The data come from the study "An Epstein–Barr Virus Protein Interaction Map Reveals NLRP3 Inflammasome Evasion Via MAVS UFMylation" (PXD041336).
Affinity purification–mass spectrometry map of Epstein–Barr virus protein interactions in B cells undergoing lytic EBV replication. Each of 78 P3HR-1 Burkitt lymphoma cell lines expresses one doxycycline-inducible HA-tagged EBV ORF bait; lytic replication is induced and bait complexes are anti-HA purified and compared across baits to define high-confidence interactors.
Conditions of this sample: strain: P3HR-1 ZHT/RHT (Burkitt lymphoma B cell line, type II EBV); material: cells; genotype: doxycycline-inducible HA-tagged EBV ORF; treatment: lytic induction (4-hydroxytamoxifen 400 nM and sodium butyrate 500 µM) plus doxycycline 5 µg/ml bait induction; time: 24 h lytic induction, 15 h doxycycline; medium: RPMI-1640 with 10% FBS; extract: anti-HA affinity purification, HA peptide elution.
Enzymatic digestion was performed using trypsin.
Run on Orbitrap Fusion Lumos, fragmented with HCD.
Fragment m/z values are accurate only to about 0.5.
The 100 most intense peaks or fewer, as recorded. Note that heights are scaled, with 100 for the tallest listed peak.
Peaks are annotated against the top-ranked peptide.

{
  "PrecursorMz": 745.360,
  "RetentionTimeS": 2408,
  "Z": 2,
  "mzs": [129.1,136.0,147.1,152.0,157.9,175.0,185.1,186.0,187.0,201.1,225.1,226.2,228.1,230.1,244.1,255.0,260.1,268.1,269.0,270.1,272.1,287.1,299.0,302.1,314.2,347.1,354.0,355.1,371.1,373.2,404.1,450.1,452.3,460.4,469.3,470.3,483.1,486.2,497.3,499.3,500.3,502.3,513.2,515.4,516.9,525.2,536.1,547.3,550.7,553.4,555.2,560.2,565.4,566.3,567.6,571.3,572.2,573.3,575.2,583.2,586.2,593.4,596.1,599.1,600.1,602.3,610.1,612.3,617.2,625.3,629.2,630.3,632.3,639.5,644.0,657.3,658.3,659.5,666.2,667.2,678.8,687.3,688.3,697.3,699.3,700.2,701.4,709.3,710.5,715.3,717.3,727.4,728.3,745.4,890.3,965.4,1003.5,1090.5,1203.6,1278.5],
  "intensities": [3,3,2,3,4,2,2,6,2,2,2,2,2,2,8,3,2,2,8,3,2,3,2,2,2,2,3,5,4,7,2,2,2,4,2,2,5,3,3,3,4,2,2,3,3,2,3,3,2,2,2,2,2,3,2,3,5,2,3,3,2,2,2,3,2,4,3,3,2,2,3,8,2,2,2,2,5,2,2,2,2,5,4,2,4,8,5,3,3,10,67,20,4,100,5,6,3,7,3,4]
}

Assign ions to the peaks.
y1 = 147.1, y2 = 244.1, y3 = 373.2, y5 = 575.2, y8 = 890.3, y9 = 1003.5, y10 = 1090.5, y11 = 1203.6, b2 = 186.0, b3 = 287.1, y1-H2O = 129.1, y3-H2O = 355.1, b3-H2O = 269.0, b5-H2O = 469.3, b5-NH3 = 470.3, b6-NH3 = 583.2, b7-NH3 = 697.3

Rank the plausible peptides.
NATLSLNSNDSEPK (prob. 99%)

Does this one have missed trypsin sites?
It has none.

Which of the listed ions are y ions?
y1, y2, y3, y5, y8, y9, y10 and y11.